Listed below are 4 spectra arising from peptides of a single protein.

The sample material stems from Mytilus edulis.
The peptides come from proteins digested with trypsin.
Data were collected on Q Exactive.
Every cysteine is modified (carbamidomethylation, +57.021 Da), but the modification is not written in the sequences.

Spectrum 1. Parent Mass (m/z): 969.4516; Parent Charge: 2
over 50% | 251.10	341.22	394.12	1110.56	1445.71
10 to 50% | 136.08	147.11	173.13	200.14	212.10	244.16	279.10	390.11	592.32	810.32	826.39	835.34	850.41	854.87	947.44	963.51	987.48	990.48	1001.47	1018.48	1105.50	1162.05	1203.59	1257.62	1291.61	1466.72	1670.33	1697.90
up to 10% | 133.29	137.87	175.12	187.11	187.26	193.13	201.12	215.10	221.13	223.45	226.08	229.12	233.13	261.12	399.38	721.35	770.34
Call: DYDVSTFFLEENHPPK
Assignment confidence: 0.99
Interpreted peaks: Y immonium = 136.08, y1 = 147.11, int(VS) = 187.11, int(DV) = 215.10, y2 = 244.16, a2 = 251.10, b2 = 279.10, y3 = 341.22, b3 = 394.12, y5 = 592.32, b7-H2O = 810.32, y7 = 850.41, y9 = 1110.56, y10 = 1257.62, y12 = 1445.71

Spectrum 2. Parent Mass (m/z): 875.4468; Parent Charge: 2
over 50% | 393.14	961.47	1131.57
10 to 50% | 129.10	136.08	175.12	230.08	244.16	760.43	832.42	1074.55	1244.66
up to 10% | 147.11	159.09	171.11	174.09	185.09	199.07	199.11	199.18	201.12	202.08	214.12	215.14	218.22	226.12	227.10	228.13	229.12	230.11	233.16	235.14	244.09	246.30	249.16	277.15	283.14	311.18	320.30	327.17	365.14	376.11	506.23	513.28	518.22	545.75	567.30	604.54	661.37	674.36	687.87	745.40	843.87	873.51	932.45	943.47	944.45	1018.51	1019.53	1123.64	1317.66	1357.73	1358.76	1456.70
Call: NDYLLGIESANASINR
Assignment confidence: 0.99
Interpreted peaks: Y immonium = 136.08, int(LG) = 171.11, y1 = 175.12, int(SI) = 201.12, a2 = 202.08, int(IN) = 228.13, b2 = 230.08, int(YL-CO) = 249.16, int(YL) = 277.15, a3 = 365.14, b3-NH3 = 376.11, b3 = 393.14, b4 = 506.23, y6 = 674.36, y7 = 745.40, y8 = 832.42, y9-H2O = 943.47, y9-NH3 = 944.45, y9 = 961.47, y10 = 1074.55, y11 = 1131.57, y12 = 1244.66, y13 = 1357.73

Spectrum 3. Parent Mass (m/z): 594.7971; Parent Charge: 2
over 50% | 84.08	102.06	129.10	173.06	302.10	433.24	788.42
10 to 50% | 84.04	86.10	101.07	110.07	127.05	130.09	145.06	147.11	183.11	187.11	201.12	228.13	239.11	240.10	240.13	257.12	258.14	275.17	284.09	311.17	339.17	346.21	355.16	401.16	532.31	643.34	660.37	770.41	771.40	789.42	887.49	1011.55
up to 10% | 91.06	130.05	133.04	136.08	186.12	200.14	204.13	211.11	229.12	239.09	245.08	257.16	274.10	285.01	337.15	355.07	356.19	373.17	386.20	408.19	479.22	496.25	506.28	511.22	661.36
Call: GDEVQQVSAQK
Assignment confidence: 0.99
Interpreted peaks: E-H2O immonium = 84.04, K-NH3 immonium = 84.08, Q immonium = 101.07, E immonium = 102.06, y1-H2O = 129.10, y1-NH3 = 130.09, a2 = 145.06, y1 = 147.11, b2 = 173.06, int(VS) = 187.11, int(VQ-CO) = 200.14, int(EV-CO) = 201.12, int(EV-H2O) = 211.11, int(VQ) = 228.13, int(EV) = 229.12, int(DE) = 245.08, int(QQ) = 257.12, y2-H2O = 257.16, y2-NH3 = 258.14, a3 = 274.10, y2 = 275.17, b3-H2O = 284.09, b3 = 302.10, y3 = 346.21, int(VQQ) = 356.19, a4 = 373.17, y7-NH3^2 = 386.20, b4 = 401.16, y4 = 433.24, b5-H2O = 511.22, y5 = 532.31, y6-NH3 = 643.34, y6 = 660.37, y7-H2O = 770.41, y7-NH3 = 771.40, y7 = 788.42, y8 = 887.49

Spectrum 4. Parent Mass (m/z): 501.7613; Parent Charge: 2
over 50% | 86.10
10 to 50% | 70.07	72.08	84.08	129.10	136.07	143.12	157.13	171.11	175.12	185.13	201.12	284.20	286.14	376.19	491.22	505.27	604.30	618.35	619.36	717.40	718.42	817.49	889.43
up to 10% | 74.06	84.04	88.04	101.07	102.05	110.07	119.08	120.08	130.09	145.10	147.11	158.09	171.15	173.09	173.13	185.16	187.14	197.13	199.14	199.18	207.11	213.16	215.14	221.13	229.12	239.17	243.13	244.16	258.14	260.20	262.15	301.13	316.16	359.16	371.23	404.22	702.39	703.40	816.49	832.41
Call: LGDIIDNSR
Assignment confidence: 0.99
Interpreted peaks: L/I immonium = 86.10, D immonium = 88.04, a2 = 143.12, y1-NH3 = 158.09, b2 = 171.11, y1 = 175.12, a3 = 258.14, y2 = 262.15, b3 = 286.14, y3-NH3 = 359.16, y3 = 376.19, y4 = 491.22, y5 = 604.30, y7 = 832.41, y8 = 889.43

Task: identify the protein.
SRGAP (MEDL_34424, A0A8S3SW40).

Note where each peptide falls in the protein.
LGDIIDNSR (111-119), NDYLLGIESANASINR (215-230), GDEVQQVSAQK (313-323), DYDVSTFFLEENHPPK (369-384).

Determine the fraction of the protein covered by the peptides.
The coverage comes to 52 of 396 residues, or 13%.